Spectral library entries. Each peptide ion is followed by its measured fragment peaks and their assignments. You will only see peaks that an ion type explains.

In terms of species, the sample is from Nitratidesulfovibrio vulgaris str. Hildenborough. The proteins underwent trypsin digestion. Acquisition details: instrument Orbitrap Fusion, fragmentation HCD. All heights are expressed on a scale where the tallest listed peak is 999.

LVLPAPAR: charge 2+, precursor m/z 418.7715
(141.103 67) (internal PA-28)
(169.098 88) (internal PA)
(175.120 86) (y1)
(185.166 481) (a2)
(213.161 380) (b2)
(256.154 223) (y5^2)
(326.184 135) (y3-17)
(343.210 200) (y3)
(414.248 71) (y4)
(494.275 21) (y5-17)
(511.301 999) (y5)
(624.385 274) (y6)
Posterior probability: 0.99